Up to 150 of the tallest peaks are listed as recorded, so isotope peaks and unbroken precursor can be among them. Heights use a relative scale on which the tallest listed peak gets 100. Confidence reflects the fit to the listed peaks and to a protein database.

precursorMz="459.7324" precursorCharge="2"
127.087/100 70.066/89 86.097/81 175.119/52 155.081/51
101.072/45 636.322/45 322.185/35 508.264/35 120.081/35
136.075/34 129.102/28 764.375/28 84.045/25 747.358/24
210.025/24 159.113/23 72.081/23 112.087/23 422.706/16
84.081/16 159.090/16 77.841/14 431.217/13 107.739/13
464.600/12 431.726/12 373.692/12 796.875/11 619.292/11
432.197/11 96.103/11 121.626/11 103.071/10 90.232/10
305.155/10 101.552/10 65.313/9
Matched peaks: 175.119 = y1 | 322.185 = y2 | 508.264 = y3 | 636.322 = y4 | 764.375 = y5 | 431.217 = y6²⁺ | 155.081 = b2 | 305.155 = y2-NH3 | 619.292 = y4-NH3 | 747.358 = y5-NH3 | 422.706 = y6-NH3²⁺ | 127.087 = a2 | 70.066 = Imm-P | 84.045 = Imm-Q-NH3 | 101.072 = Imm-Q | 112.087 = Imm-R-NH3 | 120.081 = Imm-F | 159.090 = Imm-W
Candidate peptides: {"GPQQWFR": 0.99}
Mods: none
Elemental formula: C43H59N13O10
Precursor error: -0.6 ppm
Share of listed intensity explained: 63%
Cleavages seen: 6 of 6
Neutral mass: 917.450 Da
Stretches of unproven order: none

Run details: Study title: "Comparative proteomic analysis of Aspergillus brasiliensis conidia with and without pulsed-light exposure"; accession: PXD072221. Taxonomy: Aspergillus brasiliensis CBS 101740. Experimental condition: strain: CBS 101740; material: conidia; treatment: pulsed light; dose: 1.24 J/cm2. The digestion used trypsin. Instrument = Q Exactive HF.